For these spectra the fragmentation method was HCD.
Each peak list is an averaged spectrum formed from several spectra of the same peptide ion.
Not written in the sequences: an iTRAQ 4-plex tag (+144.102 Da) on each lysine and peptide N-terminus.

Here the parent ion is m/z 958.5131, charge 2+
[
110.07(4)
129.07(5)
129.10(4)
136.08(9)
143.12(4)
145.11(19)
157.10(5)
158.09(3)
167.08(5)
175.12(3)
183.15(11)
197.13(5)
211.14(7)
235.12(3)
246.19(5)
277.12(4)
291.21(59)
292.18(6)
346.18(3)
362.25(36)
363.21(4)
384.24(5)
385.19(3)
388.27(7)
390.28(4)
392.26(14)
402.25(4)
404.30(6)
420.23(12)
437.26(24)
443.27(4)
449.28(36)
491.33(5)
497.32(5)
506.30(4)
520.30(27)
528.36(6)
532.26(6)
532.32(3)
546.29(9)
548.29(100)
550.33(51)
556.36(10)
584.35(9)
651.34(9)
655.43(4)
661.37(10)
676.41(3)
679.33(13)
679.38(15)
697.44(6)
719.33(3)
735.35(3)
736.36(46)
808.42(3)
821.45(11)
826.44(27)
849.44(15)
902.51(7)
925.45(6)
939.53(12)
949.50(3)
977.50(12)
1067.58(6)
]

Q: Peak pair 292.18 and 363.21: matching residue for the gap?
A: gap=71.03; residue=alanine (A); residue mass=71.04

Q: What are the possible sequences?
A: FAGQMGIQLFETSAK
Posterior probability: 99%
Alternatives: none close

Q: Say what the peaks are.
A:
m/z 291.21: y1
m/z 362.25: y2
m/z 449.28: y3
m/z 550.33: y4
m/z 679.38: y5
m/z 826.44: y6
m/z 939.53: y7
m/z 1067.58: y8
m/z 292.18: b1
m/z 363.21: b2
m/z 420.23: b3
m/z 548.29: b4
m/z 679.33: b5
m/z 736.36: b6
m/z 849.44: b7
m/z 977.50: b8
m/z 532.32: y4-H2O
m/z 661.37: y5-H2O
m/z 719.33: b6-NH3
m/z 520.30: a4
m/z 651.34: a5
m/z 821.45: a7
m/z 949.50: a8
m/z 129.07: int(AG)
m/z 277.12: int(FE)
m/z 145.11: intact tag

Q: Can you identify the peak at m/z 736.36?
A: m/z: 736.36 | Ion: b6 | Description: the first 6 residues (FAGQMG), charge 1+

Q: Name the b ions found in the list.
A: b1, b2, b3, b4, b5, b6, b7 and b8.